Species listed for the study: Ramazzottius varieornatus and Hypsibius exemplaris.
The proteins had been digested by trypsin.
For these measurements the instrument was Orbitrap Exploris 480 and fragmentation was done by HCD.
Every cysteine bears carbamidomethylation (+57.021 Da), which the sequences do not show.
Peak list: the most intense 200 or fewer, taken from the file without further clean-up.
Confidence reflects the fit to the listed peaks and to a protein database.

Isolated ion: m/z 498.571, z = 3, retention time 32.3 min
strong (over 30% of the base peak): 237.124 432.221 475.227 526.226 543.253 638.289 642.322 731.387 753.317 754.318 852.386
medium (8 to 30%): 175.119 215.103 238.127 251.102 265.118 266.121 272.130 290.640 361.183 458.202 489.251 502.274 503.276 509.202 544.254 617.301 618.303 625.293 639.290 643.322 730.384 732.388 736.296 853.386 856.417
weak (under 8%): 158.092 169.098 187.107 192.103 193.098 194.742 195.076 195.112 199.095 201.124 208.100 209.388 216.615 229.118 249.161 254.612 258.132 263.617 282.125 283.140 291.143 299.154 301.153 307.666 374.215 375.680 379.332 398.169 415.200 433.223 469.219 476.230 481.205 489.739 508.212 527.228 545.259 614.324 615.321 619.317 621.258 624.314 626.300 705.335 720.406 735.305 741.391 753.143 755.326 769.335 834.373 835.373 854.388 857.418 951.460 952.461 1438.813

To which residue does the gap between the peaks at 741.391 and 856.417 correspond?
Delta = 115.026; match: aspartate (D) (residue mass 115.027).

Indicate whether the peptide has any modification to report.
No modifications to list.

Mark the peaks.
175.119: y1, 361.183: y3, 475.227: y4, 638.289: y5, 753.317: y6, 852.386: y7, 951.460: y8, 301.153: b3, 208.100: b4²⁺, 543.253: b5, 272.130: b5²⁺, 642.322: b6, 741.391: b7, 856.417: b8, 158.092: y1-NH3, 458.202: y4-NH3, 621.258: y5-NH3, 735.305: y6-H2O, 736.296: y6-NH3, 834.373: y7-H2O, 169.098: b2-NH3, 283.140: b3-H2O, 398.169: b4-NH3, 199.095: b4-H2O²⁺, 526.226: b5-NH3, 263.617: b5-NH3²⁺, 624.314: b6-H2O, 625.293: b6-NH3, 614.324: a6, 187.107: internal VD-CO, 215.103: internal VD, 476.230: y4 13C, 527.228: b5-NH3 13C, 544.254: b5 13C, 545.259: b5 13C2, 615.321: a6 13C, 626.300: b6-NH3 13C, 639.290: y5 13C, 643.322: b6 13C, 754.318: y6 13C, 755.326: y6 13C2, 835.373: y7-H2O 13C, 853.386: y7 13C, 854.388: y7 13C2, 857.418: b8 13C, 952.461: y8 13C

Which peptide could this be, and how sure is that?
KGDNQVVDYNGER (confidence 0.99)